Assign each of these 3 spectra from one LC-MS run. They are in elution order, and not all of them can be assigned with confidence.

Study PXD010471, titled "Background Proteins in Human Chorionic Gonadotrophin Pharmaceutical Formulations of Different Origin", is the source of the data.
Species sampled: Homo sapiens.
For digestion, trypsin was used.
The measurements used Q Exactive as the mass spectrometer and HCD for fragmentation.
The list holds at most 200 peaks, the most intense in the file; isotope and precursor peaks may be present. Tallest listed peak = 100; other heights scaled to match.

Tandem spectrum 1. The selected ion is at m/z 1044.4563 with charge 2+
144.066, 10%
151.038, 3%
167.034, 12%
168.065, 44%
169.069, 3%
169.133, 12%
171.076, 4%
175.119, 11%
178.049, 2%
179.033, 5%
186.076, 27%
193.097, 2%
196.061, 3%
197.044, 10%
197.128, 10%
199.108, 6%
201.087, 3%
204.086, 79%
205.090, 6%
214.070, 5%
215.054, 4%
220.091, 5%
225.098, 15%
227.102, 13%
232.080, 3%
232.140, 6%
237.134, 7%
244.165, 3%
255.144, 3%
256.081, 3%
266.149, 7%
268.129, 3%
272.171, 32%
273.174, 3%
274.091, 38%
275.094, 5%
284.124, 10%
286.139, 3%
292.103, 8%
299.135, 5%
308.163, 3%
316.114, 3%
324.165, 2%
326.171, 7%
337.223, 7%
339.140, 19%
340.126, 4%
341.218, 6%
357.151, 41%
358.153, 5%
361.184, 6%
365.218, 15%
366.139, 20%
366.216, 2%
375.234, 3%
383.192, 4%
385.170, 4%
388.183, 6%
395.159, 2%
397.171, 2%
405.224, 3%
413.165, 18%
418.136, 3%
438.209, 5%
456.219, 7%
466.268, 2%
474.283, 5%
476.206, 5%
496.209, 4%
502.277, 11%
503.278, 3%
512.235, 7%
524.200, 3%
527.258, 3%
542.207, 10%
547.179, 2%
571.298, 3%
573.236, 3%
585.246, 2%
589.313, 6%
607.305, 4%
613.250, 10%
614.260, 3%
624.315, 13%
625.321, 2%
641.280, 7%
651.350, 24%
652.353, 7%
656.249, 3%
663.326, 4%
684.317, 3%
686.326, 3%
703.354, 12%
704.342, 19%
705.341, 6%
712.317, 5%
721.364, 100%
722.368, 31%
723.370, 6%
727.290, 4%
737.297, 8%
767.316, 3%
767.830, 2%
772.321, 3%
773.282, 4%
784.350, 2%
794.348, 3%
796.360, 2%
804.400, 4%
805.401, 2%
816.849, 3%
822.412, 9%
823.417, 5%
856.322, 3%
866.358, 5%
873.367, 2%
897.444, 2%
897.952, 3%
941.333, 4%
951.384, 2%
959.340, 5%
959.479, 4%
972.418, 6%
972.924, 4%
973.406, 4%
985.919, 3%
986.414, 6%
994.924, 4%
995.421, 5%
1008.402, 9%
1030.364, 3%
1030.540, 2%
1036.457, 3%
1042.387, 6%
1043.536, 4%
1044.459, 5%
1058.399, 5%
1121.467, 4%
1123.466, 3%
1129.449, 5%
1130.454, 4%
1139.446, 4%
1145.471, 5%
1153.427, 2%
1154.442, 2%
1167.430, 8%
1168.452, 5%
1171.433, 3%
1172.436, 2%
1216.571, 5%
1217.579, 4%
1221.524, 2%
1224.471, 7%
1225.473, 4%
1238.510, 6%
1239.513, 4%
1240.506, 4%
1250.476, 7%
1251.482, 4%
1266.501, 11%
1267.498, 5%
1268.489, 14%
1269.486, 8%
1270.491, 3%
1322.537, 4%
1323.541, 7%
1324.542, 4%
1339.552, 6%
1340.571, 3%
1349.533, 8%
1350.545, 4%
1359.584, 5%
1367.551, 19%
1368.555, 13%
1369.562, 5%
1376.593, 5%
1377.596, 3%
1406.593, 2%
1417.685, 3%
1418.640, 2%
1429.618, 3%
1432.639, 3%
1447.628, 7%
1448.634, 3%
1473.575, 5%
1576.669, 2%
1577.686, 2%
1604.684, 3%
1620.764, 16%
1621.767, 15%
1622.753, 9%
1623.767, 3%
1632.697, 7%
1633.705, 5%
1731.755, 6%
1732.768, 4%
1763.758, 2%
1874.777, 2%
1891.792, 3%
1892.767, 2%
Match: VPEGEEAC[Carbamidomethyl]GEAHTPPAVHSN (almost certain)
Calculated monoisotopic mass: 2086.9014 Da | From protein: Vasorin (VASN, Q6EMK4) | Specificity: one end was not made by the enzyme
Fragment assignments:
| m/z | ion |
|---|---|
| 220.091 | y2+ |
| 357.151 | y3+ |
| 456.219 | y4+ |
| 527.258 | y5+ |
| 624.315 | y6+ |
| 721.364 | y7+ |
| 822.412 | y8+ |
| 959.479 | y9+ |
| 1216.571 | y12+ |
| 1376.593 | y13+ |
| 1447.628 | y14+ |
| 1576.669 | y15+ |
| 1891.792 | y18+ |
| 994.924 | y19++ |
| 197.128 | b2+ |
| 326.171 | b3+ |
| 383.192 | b4+ |
| 512.235 | b5+ |
| 641.280 | b6+ |
| 712.317 | b7+ |
| 1058.399 | b10+ |
| 1129.449 | b11+ |
| 1266.501 | b12+ |
| 1367.551 | b13+ |
| 1632.697 | b16+ |
| 816.849 | b16++ |
| 1731.755 | b17+ |
| 339.140 | y3-H2O+ |
| 340.126 | y3-NH3+ |
| 438.209 | y4-H2O+ |
| 703.354 | y7-H2O+ |
| 704.342 | y7-NH3+ |
| 804.400 | y8-H2O+ |
| 1359.584 | y13-NH3+ |
| 1429.618 | y14-H2O+ |
| 873.367 | y17-NH3++ |
| 1874.777 | y18-NH3+ |
| 985.919 | y19-H2O++ |
| 986.414 | y19-NH3++ |
| 308.163 | b3-H2O+ |
| 1349.533 | b13-H2O+ |
| 772.321 | b15-H2O++ |
| 169.133 | a2+ |
| 684.317 | a7+ |
| 1238.510 | a12+ |
| 1339.552 | a13+ |
| 1044.459 | precursor++ |
| 266.149 | int(PPA) |
| 284.124 | int(PEG) |
| 316.114 | int(EGE) |
| 324.165 | int(VHS) |
| 365.218 | int(PPAV) |
| 405.224 | int(PAVH) |
| 413.165 | int(PEGE) |
| 418.136 | int(EAC[Carbamidomethyl]G) |
| 502.277 | int(PPAVH) |
| 542.207 | int(PEGEE) |
| 589.313 | int(PPAVHS) |
| 613.250 | int(PEGEEA) |
| 358.153 | y3+ iso1 |
| 503.278 | int(PPAVH) iso1 |
| 625.321 | y6+ iso1 |
| 705.341 | y7-NH3+ iso1 |
| 722.368 | y7+ iso1 |
| 723.370 | y7+ iso2 |
| 805.401 | y8-H2O+ iso1 |
| 823.417 | y8+ iso1 |
| 995.421 | y19++ iso1 |
| 1130.454 | b11+ iso1 |
| 1217.579 | y12+ iso1 |
| 1239.513 | a12+ iso1 |
| 1240.506 | a12+ iso2 |
| 1267.498 | b12+ iso1 |
| 1350.545 | b13-H2O+ iso1 |
| 1368.555 | b13+ iso1 |
| 1369.562 | b13+ iso2 |
| 1377.596 | y13+ iso1 |
| 1448.634 | y14+ iso1 |
| 1577.686 | y15+ iso1 |
| 1633.705 | b16+ iso1 |
| 1732.768 | b17+ iso1 |

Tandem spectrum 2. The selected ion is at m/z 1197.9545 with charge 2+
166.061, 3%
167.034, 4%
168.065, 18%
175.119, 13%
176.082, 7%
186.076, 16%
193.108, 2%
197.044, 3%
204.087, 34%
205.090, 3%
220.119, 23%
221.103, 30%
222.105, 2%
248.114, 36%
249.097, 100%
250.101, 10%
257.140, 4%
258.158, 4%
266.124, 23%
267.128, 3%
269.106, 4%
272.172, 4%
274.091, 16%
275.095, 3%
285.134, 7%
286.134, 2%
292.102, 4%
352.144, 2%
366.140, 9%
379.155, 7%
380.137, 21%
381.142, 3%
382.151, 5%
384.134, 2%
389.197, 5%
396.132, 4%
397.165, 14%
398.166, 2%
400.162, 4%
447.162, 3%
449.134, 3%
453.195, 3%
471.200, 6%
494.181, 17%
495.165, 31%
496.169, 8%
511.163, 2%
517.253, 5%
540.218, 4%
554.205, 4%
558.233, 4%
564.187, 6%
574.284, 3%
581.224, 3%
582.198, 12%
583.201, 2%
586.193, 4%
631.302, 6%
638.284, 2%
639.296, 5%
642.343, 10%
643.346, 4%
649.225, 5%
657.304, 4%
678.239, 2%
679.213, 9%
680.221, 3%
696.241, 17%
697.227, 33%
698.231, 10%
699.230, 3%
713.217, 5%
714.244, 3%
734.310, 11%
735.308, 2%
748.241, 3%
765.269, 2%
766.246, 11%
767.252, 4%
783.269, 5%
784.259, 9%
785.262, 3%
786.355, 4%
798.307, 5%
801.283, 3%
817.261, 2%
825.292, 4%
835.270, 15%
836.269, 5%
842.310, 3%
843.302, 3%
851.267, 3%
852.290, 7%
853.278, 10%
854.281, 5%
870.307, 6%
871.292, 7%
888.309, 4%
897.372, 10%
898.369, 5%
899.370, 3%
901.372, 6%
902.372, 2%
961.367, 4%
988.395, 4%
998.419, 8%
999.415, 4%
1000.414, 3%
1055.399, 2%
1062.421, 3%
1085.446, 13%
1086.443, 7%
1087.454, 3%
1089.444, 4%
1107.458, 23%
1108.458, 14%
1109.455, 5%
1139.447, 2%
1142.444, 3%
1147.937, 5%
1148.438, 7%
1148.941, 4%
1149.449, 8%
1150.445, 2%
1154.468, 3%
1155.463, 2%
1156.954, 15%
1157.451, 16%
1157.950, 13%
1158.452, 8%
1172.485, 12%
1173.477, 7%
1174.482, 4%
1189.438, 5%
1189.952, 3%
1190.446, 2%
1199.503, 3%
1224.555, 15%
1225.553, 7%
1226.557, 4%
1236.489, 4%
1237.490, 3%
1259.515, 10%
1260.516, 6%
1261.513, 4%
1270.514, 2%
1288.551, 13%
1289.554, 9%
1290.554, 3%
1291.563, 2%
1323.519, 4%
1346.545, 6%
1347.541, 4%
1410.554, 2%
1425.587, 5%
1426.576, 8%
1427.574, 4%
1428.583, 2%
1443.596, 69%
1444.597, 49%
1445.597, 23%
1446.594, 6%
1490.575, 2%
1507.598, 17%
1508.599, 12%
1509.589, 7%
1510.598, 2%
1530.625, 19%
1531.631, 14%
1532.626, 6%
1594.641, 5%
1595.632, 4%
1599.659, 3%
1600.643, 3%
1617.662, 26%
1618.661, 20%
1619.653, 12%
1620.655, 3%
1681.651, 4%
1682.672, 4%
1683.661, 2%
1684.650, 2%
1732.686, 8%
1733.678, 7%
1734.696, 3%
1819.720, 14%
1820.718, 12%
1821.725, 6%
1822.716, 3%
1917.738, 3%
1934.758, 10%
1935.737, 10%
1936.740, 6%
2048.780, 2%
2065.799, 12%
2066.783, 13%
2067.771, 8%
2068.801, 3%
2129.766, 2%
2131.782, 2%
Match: QHMDSDSSPSSSSTYCNQM[Oxidation]MR (about even); else QHMDSDSSPSSSSTYCNQMM[Oxidation]R (about even)
From protein: Ribonuclease pancreatic (RNASE1, P07998)
Fragment assignments under the best match:
| m/z | ion |
|---|---|
| 175.119 | y1+ |
| 453.195 | y3+ |
| 798.307 | y6+ |
| 961.367 | y7+ |
| 1062.421 | y8+ |
| 1149.449 | y9+ |
| 1236.489 | y10+ |
| 1323.519 | y11+ |
| 1410.554 | y12+ |
| 1507.598 | y13+ |
| 1594.641 | y14+ |
| 1681.651 | y15+ |
| 2129.766 | y19+ |
| 266.124 | b2+ |
| 397.165 | b3+ |
| 714.244 | b6+ |
| 801.283 | b7+ |
| 888.309 | b8+ |
| 389.197 | y3-CH4SO+ |
| 517.253 | y4-CH4SO+ |
| 631.302 | y5-CH4SO+ |
| 734.310 | y6-CH4SO+ |
| 897.372 | y7-CH4SO+ |
| 998.419 | y8-CH4SO+ |
| 1085.446 | y9-CH4SO+ |
| 1172.485 | y10-CH4SO+ |
| 1259.515 | y11-CH4SO+ |
| 1346.545 | y12-CH4SO+ |
| 1443.596 | y13-CH4SO+ |
| 1490.575 | y13-NH3+ |
| 1530.625 | y14-CH4SO+ |
| 1617.662 | y15-CH4SO+ |
| 1732.686 | y16-CH4SO+ |
| 1819.720 | y17-CH4SO+ |
| 1934.758 | y18-CH4SO+ |
| 2065.799 | y19-CH4SO+ |
| 248.114 | b2-H2O+ |
| 249.097 | b2-NH3+ |
| 379.155 | b3-H2O+ |
| 380.137 | b3-NH3+ |
| 494.181 | b4-H2O+ |
| 495.165 | b4-NH3+ |
| 582.198 | b5-NH3+ |
| 696.241 | b6-H2O+ |
| 697.227 | b6-NH3+ |
| 783.269 | b7-H2O+ |
| 784.259 | b7-NH3+ |
| 870.307 | b8-H2O+ |
| 871.292 | b8-NH3+ |
| 842.310 | b16-NH3++ |
| 1189.438 | precursor-NH3++ |
| 384.134 | int(HMD) |
| 449.134 | int(MDSD) |
| 250.101 | b2-NH3+ iso1 |
| 267.128 | b2+ iso1 |
| 381.142 | b3-NH3+ iso1 |
| 398.166 | b3+ iso1 |
| 496.169 | b4-NH3+ iso1 |
| 583.201 | b5-NH3+ iso1 |
| 698.231 | b6-NH3+ iso1 |
| 699.230 | b6-NH3+ iso2 |
| 735.308 | y6-CH4SO+ iso1 |
| 785.262 | b7-NH3+ iso1 |
| 898.369 | y7-CH4SO+ iso1 |
| 899.370 | y7-CH4SO+ iso2 |
| 999.415 | y8-CH4SO+ iso1 |
| 1000.414 | y8-CH4SO+ iso2 |
| 1086.443 | y9-CH4SO+ iso1 |
| 1087.454 | y9-CH4SO+ iso2 |
| 1150.445 | y9+ iso1 |
| 1237.490 | y10+ iso1 |
| 1260.516 | y11-CH4SO+ iso1 |
| 1261.513 | y11-CH4SO+ iso2 |
| 1347.541 | y12-CH4SO+ iso1 |
| 1444.597 | y13-CH4SO+ iso1 |
| 1445.597 | y13-CH4SO+ iso2 |
| 1446.594 | y13-CH4SO+ iso3 |
| 1508.599 | y13+ iso1 |
| 1531.631 | y14-CH4SO+ iso1 |
| 1532.626 | y14-CH4SO+ iso2 |
| 1595.632 | y14+ iso1 |
| 1618.661 | y15-CH4SO+ iso1 |
| 1619.653 | y15-CH4SO+ iso2 |
| 1620.655 | y15-CH4SO+ iso3 |
| 1733.678 | y16-CH4SO+ iso1 |
| 1820.718 | y17-CH4SO+ iso1 |
| 1821.725 | y17-CH4SO+ iso2 |
| 1822.716 | y17-CH4SO+ iso3 |

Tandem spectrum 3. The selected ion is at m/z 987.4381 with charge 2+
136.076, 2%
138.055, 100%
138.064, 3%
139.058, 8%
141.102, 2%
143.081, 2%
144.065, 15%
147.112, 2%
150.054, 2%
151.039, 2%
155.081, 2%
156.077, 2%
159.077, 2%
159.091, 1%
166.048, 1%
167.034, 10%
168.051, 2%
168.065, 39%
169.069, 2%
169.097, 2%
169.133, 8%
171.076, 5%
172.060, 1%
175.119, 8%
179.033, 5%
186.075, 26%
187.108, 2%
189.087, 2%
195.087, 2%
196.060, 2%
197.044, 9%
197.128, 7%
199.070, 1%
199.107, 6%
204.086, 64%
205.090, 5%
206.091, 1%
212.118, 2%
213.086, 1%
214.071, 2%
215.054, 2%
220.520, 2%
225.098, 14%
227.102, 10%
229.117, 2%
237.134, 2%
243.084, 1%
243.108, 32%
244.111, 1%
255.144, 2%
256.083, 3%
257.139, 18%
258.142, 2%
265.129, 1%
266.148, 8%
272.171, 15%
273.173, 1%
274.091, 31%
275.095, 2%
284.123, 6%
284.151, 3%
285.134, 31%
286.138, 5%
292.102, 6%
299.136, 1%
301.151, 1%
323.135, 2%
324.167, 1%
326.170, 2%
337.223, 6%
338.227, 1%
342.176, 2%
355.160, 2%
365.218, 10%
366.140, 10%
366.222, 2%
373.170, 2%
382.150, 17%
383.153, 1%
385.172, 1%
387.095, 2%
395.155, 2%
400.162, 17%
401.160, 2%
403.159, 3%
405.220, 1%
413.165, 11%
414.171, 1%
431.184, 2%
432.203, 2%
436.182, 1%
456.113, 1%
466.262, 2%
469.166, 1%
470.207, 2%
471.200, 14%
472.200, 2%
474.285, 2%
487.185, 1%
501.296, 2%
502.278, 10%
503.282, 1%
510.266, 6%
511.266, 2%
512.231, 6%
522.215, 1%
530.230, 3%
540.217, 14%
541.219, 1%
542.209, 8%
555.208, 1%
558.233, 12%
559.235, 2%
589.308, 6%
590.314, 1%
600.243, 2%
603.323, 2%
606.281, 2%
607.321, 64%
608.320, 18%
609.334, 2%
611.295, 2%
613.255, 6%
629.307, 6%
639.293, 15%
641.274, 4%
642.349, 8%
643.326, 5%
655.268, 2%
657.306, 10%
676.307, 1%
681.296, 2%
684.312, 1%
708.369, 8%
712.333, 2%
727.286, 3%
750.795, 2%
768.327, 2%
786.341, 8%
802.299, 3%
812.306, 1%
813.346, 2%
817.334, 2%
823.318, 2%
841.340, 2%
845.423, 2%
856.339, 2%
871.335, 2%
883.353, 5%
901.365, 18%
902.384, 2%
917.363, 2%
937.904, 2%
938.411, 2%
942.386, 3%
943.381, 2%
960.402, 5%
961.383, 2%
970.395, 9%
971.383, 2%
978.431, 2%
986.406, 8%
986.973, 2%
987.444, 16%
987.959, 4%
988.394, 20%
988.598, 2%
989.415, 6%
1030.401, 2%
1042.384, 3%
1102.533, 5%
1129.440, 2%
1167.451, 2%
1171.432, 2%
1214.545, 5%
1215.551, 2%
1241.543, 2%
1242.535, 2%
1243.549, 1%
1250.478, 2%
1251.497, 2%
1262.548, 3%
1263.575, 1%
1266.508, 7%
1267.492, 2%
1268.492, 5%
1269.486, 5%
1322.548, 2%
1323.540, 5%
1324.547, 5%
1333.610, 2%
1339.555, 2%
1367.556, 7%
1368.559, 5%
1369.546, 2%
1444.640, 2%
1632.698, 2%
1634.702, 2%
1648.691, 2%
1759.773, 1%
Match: VPEGEEAC[Carbamidomethyl]GEAHTPPAVHS (almost certain)
Calculated monoisotopic mass: 1972.8585 Da | From protein: Vasorin (VASN, Q6EMK4) | Specificity: one end was not made by the enzyme
Fragment assignments:
| m/z | ion |
|---|---|
| 243.108 | y2+ |
| 342.176 | y3+ |
| 510.266 | y5+ |
| 607.321 | y6+ |
| 708.369 | y7+ |
| 845.423 | y8+ |
| 1102.533 | y11+ |
| 1262.548 | y12+ |
| 1333.610 | y13+ |
| 1648.691 | y16+ |
| 937.904 | y18++ |
| 197.128 | b2+ |
| 326.170 | b3+ |
| 512.231 | b5+ |
| 641.274 | b6+ |
| 1129.440 | b11+ |
| 1266.508 | b12+ |
| 1367.556 | b13+ |
| 1632.698 | b16+ |
| 225.098 | y2-H2O+ |
| 324.167 | y3-H2O+ |
| 589.308 | y6-H2O+ |
| 1444.640 | y14-H2O+ |
| 169.133 | a2+ |
| 1339.555 | a13+ |
| 978.431 | precursor-H2O++ |
| 266.148 | int(PPA) |
| 284.123 | int(PEG) |
| 365.218 | int(PPAV) |
| 413.165 | int(PEGE) |
| 502.278 | int(PPAVH) |
| 542.209 | int(PEGEE) |
| 244.111 | y2+ iso1 |
| 366.222 | int(PPAV) iso1 |
| 414.171 | int(PEGE) iso1 |
| 503.282 | int(PPAVH) iso1 |
| 511.266 | y5+ iso1 |
| 590.314 | y6-H2O+ iso1 |
| 608.320 | y6+ iso1 |
| 938.411 | y18++ iso1 |
| 1368.559 | b13+ iso1 |